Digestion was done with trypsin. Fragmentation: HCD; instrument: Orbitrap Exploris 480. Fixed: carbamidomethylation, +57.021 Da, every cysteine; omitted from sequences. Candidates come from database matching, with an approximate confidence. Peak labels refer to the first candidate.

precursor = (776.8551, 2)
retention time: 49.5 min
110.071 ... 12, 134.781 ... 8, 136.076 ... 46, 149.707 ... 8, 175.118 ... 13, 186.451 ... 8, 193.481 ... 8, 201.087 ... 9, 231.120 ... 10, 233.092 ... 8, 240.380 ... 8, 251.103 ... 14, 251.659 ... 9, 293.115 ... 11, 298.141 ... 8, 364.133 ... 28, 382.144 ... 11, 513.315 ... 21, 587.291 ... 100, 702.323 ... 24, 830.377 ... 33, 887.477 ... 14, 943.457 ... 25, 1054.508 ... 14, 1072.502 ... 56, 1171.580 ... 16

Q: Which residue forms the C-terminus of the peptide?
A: Arginine (R)

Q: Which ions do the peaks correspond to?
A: Y immonium 136.076, y1 175.118, b2-H2O 233.092, b2 251.103, b3-H2O 364.133, b3 382.144, y5 587.291, y6 702.323, y7 830.377, y8 943.457, y9-H2O 1054.508, y9 1072.502, y10 1171.580

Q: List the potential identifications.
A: YSMVELQDPNSNR - secure, 99%